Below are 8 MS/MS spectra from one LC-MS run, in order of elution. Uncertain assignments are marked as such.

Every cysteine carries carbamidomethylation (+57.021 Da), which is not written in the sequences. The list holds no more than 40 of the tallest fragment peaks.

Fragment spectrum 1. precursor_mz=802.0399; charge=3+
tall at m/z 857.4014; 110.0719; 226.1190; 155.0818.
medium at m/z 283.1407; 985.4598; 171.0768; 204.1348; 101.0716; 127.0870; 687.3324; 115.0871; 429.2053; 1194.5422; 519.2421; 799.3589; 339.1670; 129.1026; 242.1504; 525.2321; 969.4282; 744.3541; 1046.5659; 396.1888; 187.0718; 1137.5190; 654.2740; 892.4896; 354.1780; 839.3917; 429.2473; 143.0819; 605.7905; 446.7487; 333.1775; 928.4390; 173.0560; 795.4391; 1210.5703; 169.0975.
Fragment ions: Imm-Q = 101.0716, GP-CO internal = 127.0870, y1-H2O = 129.1026, GP[+15.9949]-CO internal = 143.0819, GP internal = 155.0818, PA internal = 169.0975, GP[+15.9949] internal = 171.0768, b2 = 187.0718, y2 = 204.1348, PQ internal = 226.1190, P[+15.9949]K internal = 242.1504, GPQ internal = 283.1407, y3 = 333.1775, P[+15.9949]GPA internal = 339.1670, AGPQ internal = 354.1780, P[+15.9949]GPAG internal = 396.1888, y9²⁺ = 429.2053, y5 = 519.2421, b11-NH3²⁺ = 525.2321, y13²⁺ = 605.7905, y7 = 687.3324, y8 = 744.3541, b8 = 799.3589, y9-H2O = 839.3917, y9 = 857.4014, y10 = 928.4390, b10 = 969.4282, y11 = 985.4598, b12 = 1137.5190, b13 = 1194.5422, y13 = 1210.5703
Putative peptide: GEQGP[+15.9949]KGEP[+15.9949]GPAGPQGAP[+15.9949]GPAGEEGK
Posterior probability: 0.40
Neutral mass: 2403.098 Da

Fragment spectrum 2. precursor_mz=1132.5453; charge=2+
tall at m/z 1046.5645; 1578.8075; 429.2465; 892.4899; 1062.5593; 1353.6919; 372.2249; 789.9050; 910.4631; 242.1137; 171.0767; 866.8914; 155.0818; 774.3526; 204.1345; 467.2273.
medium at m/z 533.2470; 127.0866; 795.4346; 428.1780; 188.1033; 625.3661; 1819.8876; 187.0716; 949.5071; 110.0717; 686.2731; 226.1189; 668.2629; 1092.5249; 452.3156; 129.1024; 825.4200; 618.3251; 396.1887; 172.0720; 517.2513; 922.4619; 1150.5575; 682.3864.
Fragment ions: Imm-H = 110.0717, PG-CO internal = 127.0866, y1-H2O = 129.1024, PG internal = 155.0818, P[+15.9949]G internal = 171.0767, NG internal = 172.0720, b2 = 187.0716, y2 = 204.1345, GAP internal = 226.1189, P[+15.9949]GA internal = 242.1137, y4 = 372.2249, P[+15.9949]GAPG internal = 396.1887, y5 = 429.2465, P[+15.9949]GAPGA internal = 467.2273, PGAPGH internal = 517.2513, y7 = 625.3661, b8-H2O = 668.2629, y8 = 682.3864, b8 = 686.2731, y18²⁺ = 789.9050, y9 = 795.4346, y19²⁺ = 825.4200, y10 = 892.4899, y21²⁺ = 910.4631, y11 = 949.5071, y12 = 1062.5593, y15 = 1353.6919, y18 = 1578.8075
Putative peptide: GENGSP[+15.9949]GAPGAPGHP[+15.9949]GPP[+15.9949]GPVGPAGK
Posterior probability: 0.35
Lower-ranked matches: GENGSP[+15.9949]GAPGAP[+15.9949]GHPGPP[+15.9949]GPVGPAGK (prob. 0.35)
Positional isomers that this scan does not fully resolve.
Neutral mass: 2263.076 Da

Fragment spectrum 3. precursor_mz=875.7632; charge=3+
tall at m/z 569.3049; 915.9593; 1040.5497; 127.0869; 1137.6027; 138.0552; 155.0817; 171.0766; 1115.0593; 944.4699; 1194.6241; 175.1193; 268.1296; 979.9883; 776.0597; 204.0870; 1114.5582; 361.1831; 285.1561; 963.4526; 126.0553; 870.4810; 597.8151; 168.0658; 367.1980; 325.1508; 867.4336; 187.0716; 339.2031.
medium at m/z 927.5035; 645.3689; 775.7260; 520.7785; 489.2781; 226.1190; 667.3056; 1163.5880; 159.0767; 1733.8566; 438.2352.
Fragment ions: GP-CO internal = 127.0869, GP internal = 155.0817, a2 = 159.0767, P[+15.9949]G internal = 171.0766, y1 = 175.1193, b2 = 187.0716, PQ internal = 226.1190, GPP[+15.9949] internal = 268.1296, QGV internal = 285.1561, GGPP[+15.9949] internal = 325.1508, y3 = 361.1831, PP[+15.9949]GV internal = 367.1980, PP[+15.9949]GVA internal = 438.2352, y4 = 489.2781, y10²⁺ = 520.7785, y11²⁺ = 569.3049, y12²⁺ = 597.8151, y6 = 645.3689, b8 = 667.3056, y19²⁺ = 867.4336, y8 = 870.4810, y20²⁺ = 915.9593, y9 = 927.5035, y21²⁺ = 944.4699, y22²⁺ = 979.9883, y10 = 1040.5497, y25²⁺ = 1114.5582, y25²⁺ iso1 = 1115.0593, y11 = 1137.6027, y12 = 1194.6241, y19 = 1733.8566
Putative peptide: GEGGPP[+15.9949]GVAGPP[+15.9949]GGSGPAGPP[+15.9949]GPQGVKGER
Posterior probability: 0.65
Neutral mass: 2624.268 Da

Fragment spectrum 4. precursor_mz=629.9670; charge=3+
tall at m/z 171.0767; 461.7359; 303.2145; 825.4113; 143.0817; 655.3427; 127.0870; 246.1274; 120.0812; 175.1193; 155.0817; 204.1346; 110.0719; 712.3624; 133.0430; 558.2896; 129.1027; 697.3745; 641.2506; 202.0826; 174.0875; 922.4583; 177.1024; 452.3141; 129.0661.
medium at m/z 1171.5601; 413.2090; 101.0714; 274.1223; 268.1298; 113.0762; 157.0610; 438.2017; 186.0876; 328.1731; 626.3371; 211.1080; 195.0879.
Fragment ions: a2 = 129.1027, y2 = 204.1346, GPP[+15.9949] internal = 268.1298, y7²⁺ = 328.1731, y9²⁺ = 413.2090, P[+15.9949]GPP[+15.9949]G internal = 438.2017, y10²⁺ = 461.7359, y6 = 558.2896, y7 = 655.3427, y8 = 712.3624, y9 = 825.4113, y10 = 922.4583
Putative peptide: VGPP[+15.9949]GSNGNP[+15.9949]GPP[+15.9949]GPP[+15.9949]GPSGK
Posterior probability: 0.30
Neutral mass: 1886.879 Da

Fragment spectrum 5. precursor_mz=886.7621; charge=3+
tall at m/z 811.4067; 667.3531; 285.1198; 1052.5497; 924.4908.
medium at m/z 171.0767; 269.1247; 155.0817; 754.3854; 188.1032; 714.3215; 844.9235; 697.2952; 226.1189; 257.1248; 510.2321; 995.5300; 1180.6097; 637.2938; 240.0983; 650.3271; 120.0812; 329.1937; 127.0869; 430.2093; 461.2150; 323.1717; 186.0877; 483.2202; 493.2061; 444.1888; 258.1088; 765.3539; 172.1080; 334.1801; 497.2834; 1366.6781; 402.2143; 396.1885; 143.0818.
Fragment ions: Imm-F = 120.0812, PG-CO internal = 127.0869, P[+15.9949]G-CO internal = 143.0818, PG internal = 155.0817, P[+15.9949]G internal = 171.0767, GQ internal = 186.0877, GPA internal = 226.1189, P[+15.9949]GS-H2O internal = 240.0983, QQ internal = 257.1248, P[+15.9949]GS internal = 258.1088, PGN internal = 269.1247, GNP[+15.9949] internal = 285.1198, PGPA internal = 323.1717, y3 = 329.1937, y7²⁺ = 334.1801, P[+15.9949]GPAG internal = 396.1885, y5 = 497.2834, PGNP[+15.9949]GA internal = 510.2321, y7-NH3 = 650.3271, y7 = 667.3531, b8-NH3 = 697.2952, b8 = 714.3215, y8 = 754.3854, y9 = 811.4067, y10 = 924.4908, y11 = 995.5300, y12 = 1052.5497, y13 = 1180.6097
Putative peptide: GFPGNP[+15.9949]GAP[+15.9949]GSPGPAGQQGAIGSP[+15.9949]GPAGPR
Posterior probability: 0.10
Lower-ranked matches: GFPGNP[+15.9949]GAPGSP[+15.9949]GPAGQQGAIGSP[+15.9949]GPAGPR (prob. 0.10); GFP[+15.9949]GNPGAP[+15.9949]GSPGPAGQQGAIGSP[+15.9949]GPAGPR (prob. 0.10); GFP[+15.9949]GNPGAPGSP[+15.9949]GPAGQQGAIGSP[+15.9949]GPAGPR (prob. 0.10)
Positional isomers that this scan does not fully resolve.
Neutral mass: 2657.264 Da

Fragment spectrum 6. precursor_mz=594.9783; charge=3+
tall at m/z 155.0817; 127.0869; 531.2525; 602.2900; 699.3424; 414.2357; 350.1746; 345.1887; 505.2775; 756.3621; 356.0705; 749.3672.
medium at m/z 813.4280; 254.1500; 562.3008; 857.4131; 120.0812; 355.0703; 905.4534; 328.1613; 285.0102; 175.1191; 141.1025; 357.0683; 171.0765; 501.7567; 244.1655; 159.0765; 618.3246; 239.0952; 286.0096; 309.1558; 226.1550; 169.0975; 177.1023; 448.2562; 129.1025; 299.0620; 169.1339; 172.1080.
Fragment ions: a2 = 127.0869, PA-CO internal = 141.1025, b2 = 155.0817, TG internal = 159.0765, PA internal = 169.0975, P[+15.9949]G internal = 171.0765, y1 = 175.1191, GPV internal = 254.1500, b4 = 309.1558, y3-NH3 = 328.1613, y3 = 345.1887, y7²⁺ = 350.1746, PPGPV internal = 448.2562, b6 = 505.2775, y5 = 531.2525, b7 = 562.3008, y6 = 602.2900, y7 = 699.3424, y8 = 756.3621, b10 = 813.4280, y9 = 857.4131
Putative peptide: GPPGPVGPPGLTGPAGEP[+15.9949]GR
Posterior probability: 0.75
Neutral mass: 1781.913 Da

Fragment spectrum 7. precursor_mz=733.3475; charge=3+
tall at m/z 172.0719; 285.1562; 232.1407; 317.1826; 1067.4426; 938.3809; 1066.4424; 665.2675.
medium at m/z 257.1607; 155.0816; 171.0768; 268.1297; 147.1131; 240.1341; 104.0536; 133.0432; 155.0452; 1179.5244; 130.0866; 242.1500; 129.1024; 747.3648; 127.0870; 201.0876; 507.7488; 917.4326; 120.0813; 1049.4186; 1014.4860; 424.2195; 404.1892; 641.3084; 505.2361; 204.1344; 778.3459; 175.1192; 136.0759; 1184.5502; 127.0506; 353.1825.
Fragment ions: Imm-M = 104.0536, y1-H2O = 129.1024, y1-NH3 = 130.0866, Imm-Y = 136.0759, y1 = 147.1131, b2 = 201.0876, y2 = 204.1344, ALG internal = 242.1500, GPP[+15.9949] internal = 268.1297, GAVG internal = 285.1562, y3 = 317.1826, b4-H2O = 353.1825, b5-H2O = 424.2195, y10²⁺ = 507.7488, y13²⁺ = 641.3084, y7 = 747.3648, b10 = 917.4326, b11 = 1014.4860, b13 = 1184.5502
Putative peptide: EALGAVGMMGPP[+15.9949]GPP[+15.9949]GPP[+15.9949]GYP[+15.9949]GK
Posterior probability: 0.35
Neutral mass: 2197.021 Da

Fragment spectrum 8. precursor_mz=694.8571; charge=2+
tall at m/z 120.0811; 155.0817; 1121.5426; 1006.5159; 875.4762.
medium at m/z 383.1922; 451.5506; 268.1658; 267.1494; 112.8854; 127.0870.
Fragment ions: Imm-F = 120.0811, a2 = 127.0870, b2 = 155.0817, b3 = 268.1658, b4 = 383.1922, y9 = 875.4762, y10 = 1006.5159, y11 = 1121.5426
Putative peptide: PGIDMSAFAGLGPR
Posterior probability: 0.90
Modified residues: none; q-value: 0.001; Neutral mass: 1387.700 Da

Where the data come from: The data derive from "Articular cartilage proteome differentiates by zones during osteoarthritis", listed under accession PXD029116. The sample analysed here came from Homo sapiens. Digestion: trypsin. Tandem mass spectra were obtained on Q Exactive.